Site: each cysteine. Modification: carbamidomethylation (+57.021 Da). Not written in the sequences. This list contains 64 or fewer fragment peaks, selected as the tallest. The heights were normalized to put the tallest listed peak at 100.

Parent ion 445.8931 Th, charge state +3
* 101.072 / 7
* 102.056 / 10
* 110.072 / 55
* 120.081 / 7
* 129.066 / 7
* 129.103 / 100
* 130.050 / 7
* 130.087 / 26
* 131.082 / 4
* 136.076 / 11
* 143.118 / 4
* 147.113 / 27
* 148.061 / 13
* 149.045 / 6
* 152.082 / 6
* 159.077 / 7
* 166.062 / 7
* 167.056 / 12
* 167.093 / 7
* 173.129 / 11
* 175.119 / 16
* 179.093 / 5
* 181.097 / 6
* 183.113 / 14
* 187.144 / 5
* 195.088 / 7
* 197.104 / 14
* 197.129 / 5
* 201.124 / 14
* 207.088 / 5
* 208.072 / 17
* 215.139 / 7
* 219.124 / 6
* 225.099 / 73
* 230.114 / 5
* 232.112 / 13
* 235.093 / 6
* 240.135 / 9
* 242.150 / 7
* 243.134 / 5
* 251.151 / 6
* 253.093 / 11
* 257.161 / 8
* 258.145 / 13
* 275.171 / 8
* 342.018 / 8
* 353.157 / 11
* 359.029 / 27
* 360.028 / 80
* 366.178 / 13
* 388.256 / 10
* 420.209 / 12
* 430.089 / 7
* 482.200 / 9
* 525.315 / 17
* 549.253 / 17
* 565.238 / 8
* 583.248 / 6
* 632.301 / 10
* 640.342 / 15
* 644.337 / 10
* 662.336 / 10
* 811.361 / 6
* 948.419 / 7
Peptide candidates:
1) SHQETLDHIQK | 99%
Modifications: none
Precursor mass error: -0.3 ppm
Intensity explained: 50%
Backbone bonds with an ion: 9 of 10
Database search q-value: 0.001
What each peak is:
* 101.072 = imm Q
* 102.056 = imm E
* 110.072 = imm H
* 129.103 = y1-H2O
* 130.087 = y1-NH3
* 147.113 = y1
* 197.104 = a2
* 207.088 = b2-H2O
* 225.099 = b2
* 257.161 = y2-H2O
* 258.145 = y2-NH3
* 275.171 = y2
* 353.157 = b3
* 366.178 = internal LDH
* 388.256 = y3
* 482.200 = b4
* 525.315 = y4
* 565.238 = b5-H2O
* 583.248 = b5
* 640.342 = y5
* 811.361 = b7
* 948.419 = b8

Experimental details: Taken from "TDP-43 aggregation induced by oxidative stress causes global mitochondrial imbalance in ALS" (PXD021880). Taxonomy: Mus musculus. For digestion, trypsin was used. The measurements were made on Q Exactive HF. Where isotope peaks gave a fragment's charge, it was converted to its singly charged m/z.